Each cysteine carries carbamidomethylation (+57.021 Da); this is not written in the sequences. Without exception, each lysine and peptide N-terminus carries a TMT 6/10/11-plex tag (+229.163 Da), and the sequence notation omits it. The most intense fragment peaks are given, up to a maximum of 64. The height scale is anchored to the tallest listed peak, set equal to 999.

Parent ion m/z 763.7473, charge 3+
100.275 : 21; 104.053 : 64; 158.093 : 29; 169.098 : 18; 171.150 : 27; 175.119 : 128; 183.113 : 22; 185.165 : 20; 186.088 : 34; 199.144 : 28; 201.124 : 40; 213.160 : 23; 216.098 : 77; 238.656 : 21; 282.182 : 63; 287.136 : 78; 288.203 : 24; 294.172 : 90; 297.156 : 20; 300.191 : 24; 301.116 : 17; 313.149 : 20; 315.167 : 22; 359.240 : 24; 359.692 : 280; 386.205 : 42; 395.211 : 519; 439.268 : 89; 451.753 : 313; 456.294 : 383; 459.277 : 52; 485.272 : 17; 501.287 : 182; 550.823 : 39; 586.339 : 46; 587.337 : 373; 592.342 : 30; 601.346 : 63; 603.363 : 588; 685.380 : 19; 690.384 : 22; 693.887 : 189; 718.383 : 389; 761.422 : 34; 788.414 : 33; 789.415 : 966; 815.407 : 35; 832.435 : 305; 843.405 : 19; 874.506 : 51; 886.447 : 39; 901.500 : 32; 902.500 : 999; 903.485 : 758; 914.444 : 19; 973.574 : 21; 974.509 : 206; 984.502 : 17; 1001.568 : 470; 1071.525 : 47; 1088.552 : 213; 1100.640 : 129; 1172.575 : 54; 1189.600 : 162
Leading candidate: TQQMALVVTNAANDFPALR
Estimated confidence: confident, 99%
Mods: only the fixed ones; Molecular formula: C97[13C]4H166N27[15N]O30S; Calculated mass: 2288.2150 Da; Backbone bonds with an ion: 15 of 18; Measured neutral mass: 2288.220 Da
Peak labels: {"b6": 902.500, "b5": 789.415, "y5": 603.363, "b7": 1001.568, "b4": 718.383, "y4": 456.294, "b3": 587.337, "y7": 832.435, "y10": 1088.552, "y9": 974.509, "y11": 1189.600, "b8": 1100.640, "y1": 175.119, "y4-17": 439.268, "TNA internal": 287.136, "TN internal": 216.098, "immonium M": 104.053, "PAL internal": 282.182, "y11-17": 1172.575, "b2": 459.277, "a6": 874.506, "y10-17": 1071.525, "y5-17": 586.339, "VTNA internal": 386.205, "VT internal": 201.124, "y8-17": 886.447, "y7-17": 815.407, "NA internal": 186.088, "a5": 761.422, "y1-17": 158.093, "VV internal": 199.144, "VV-28 internal": 171.150, "y2": 288.203, "y3": 359.240, "VVT internal": 300.191, "LV internal": 213.160, "VTN internal": 315.167, "VT-18 internal": 183.113, "a4": 690.384, "a7": 973.574, "LV-28 internal": 185.165, "VTN-18 internal": 297.156, "PA internal": 169.098, "AND internal": 301.116}

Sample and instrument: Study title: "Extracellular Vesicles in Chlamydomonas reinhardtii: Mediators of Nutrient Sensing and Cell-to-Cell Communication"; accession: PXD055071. The sample derives from Chlamydomonas reinhardtii. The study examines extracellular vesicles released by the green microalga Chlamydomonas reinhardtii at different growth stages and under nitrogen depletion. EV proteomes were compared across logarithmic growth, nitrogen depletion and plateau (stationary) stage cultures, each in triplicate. Experimental condition: material: extracellular vesicles from culture medium. Protein digestion was performed with trypsin. Mass spectrometer Orbitrap Fusion, fragmentation HCD.